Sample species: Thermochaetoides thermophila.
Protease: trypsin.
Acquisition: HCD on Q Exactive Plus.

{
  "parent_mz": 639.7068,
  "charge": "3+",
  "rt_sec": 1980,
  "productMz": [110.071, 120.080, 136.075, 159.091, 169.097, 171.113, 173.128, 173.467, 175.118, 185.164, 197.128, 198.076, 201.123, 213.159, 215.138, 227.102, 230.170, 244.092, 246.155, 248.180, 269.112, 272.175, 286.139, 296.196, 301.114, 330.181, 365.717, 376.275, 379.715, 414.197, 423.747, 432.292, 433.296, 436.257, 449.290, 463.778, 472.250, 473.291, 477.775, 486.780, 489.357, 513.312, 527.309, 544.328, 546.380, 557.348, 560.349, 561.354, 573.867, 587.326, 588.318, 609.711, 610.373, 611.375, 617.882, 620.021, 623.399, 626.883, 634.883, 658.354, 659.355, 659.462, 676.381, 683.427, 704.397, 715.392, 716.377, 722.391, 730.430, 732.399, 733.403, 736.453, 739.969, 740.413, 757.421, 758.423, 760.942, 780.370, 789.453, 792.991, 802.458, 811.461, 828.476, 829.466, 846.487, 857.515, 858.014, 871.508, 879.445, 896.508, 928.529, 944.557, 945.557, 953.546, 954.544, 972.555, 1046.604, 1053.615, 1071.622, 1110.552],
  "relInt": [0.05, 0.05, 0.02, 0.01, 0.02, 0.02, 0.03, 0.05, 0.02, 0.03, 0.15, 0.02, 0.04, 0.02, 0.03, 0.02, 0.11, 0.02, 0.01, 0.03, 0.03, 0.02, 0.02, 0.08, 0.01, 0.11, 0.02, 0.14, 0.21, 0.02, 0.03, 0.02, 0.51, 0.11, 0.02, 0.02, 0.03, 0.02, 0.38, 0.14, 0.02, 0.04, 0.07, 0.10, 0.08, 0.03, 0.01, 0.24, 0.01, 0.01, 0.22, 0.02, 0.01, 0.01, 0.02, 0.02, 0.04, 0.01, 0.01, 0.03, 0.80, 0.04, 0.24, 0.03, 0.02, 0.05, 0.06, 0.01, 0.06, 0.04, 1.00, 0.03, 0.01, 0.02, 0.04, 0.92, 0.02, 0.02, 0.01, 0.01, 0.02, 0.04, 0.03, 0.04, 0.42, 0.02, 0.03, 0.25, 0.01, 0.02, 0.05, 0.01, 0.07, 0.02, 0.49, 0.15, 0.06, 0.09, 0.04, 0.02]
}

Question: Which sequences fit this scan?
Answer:
1. [+229.1629]-SGVDAVLTVLGN[+0.9840]QGK[+229.1629] (confidence 0.98)

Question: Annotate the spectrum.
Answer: y5 = 733.403, b6 = 758.423, b5 = 659.355, y2 = 433.296, b8-H2O = 954.544, y6 = 846.487, b7 = 871.508, y4 = 676.381, y3 = 561.354, b4 = 588.318, internal LT-H2O = 197.128, b8 = 972.555, y1 = 376.275, intact tag = 230.170, y4-NH3^2+ = 330.181, y3-NH3 = 544.328, b9-H2O = 1053.615, y7 = 945.557, a6 = 730.430, y8 = 1046.604, y5-NH3 = 716.377, y7-NH3 = 928.529, y6-NH3 = 829.466, b9 = 1071.622, internal TV = 201.123, internal TV-CO = 173.128, y6^2+ = 423.747, internal VL-CO = 185.164, internal LT = 215.138, b3 = 473.291, internal VL = 213.159, internal AV = 171.113, internal VDA = 286.139, internal LGN[+0.9840]Q = 414.197, internal N[+0.9840]Q = 244.092, b6-H2O = 740.413, internal GN[+0.9840]Q = 301.114, a8 = 944.557

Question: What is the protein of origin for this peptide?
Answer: Peroxiredoxin AHP1 (AHP1, G0S1P8, Chaetomium thermophilum), residues 157 to 171.